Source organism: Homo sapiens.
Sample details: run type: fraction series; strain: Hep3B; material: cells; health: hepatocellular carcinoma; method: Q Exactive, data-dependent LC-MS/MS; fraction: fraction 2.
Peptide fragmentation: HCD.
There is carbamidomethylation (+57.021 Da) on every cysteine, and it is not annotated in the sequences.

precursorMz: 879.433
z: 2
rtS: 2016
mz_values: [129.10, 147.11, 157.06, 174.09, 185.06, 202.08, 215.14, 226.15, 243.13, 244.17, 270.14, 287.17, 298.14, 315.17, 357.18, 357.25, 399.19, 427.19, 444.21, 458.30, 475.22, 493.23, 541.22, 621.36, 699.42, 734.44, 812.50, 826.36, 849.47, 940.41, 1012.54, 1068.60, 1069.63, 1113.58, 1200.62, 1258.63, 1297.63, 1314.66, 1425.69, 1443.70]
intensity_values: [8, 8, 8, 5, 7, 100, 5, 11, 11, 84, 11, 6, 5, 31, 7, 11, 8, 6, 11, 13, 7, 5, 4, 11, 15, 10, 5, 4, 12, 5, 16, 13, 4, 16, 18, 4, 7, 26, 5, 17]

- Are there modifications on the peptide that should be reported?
  The answer is no.

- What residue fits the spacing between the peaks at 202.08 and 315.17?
  The spacing comes out at 113.09. That corresponds to leucine or isoleucine (L/I), residue mass 113.08.

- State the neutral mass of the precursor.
  First m/z − 1.00728, then × 2: 1756.851 Da.

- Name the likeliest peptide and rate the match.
  SNLENSTYDLYTIPK
ID confidence: 0.99

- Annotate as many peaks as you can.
  129.10 → y1-H2O
147.11 → y1
174.09 → a2
185.06 → b2-NH3
202.08 → b2
215.14 → internal TI
226.15 → y2-H2O
243.13 → internal LE
244.17 → y2
287.17 → a3
298.14 → b3-NH3
315.17 → b3
357.18 → internal NLE
357.25 → y3
427.19 → b4-NH3
444.21 → b4
458.30 → y4
493.23 → internal TYDL
541.22 → b5-NH3
621.36 → y5
734.44 → y6
849.47 → y7
1012.54 → y8
1113.58 → y9
1200.62 → y10
1297.63 → y11-NH3
1314.66 → y11
1425.69 → y12-H2O
1443.70 → y12

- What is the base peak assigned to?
  Assignment for m/z 202.08: b2, i.e. the first 2 residues (SN), charge 1+.